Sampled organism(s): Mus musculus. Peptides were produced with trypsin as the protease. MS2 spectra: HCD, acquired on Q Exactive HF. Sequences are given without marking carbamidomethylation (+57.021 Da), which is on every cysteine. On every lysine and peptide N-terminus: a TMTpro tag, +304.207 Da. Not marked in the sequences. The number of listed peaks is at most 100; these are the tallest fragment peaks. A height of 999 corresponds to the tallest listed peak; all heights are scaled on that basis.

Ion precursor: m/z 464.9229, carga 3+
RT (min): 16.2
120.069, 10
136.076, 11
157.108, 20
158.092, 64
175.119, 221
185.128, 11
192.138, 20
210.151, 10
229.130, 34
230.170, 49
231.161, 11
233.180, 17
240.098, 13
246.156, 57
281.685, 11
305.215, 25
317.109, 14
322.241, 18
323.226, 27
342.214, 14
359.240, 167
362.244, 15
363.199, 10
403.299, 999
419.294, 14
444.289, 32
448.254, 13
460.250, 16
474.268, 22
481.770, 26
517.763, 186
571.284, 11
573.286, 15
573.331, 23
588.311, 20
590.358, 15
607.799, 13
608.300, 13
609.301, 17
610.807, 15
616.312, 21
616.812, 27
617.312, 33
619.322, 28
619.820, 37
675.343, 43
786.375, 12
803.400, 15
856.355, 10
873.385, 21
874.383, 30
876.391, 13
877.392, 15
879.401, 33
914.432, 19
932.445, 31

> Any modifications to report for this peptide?
No, there is none to report.

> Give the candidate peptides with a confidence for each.
REQSNDIAR
Match confidence: 0.99

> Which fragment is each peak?
157.11 [y1-H2O], 158.09 [y1-NH3], 175.12 [y1], 229.13 [y2-NH3], 231.16 [b1++], 246.16 [y2], 305.22 [whole tag], 317.11 [int. SND], 342.21 [y3-NH3], 359.24 [y3], 460.25 [b5++], 474.27 [y4], 517.76 [b6++], 571.28 [y5-NH3], 573.33 [b2-NH3], 588.31 [y5], 590.36 [b2], 675.34 [y6], 786.38 [y7-NH3], 803.40 [y7], 914.43 [y8-H2O], 932.45 [y8]

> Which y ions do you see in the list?
y1, y2, y3, y4, y5, y6, y7 and y8.

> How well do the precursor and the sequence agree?
The m/z should be 464.9220 in theory, so the error is +1.9 ppm.

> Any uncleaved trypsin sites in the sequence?
Missed sites: 1, after R1.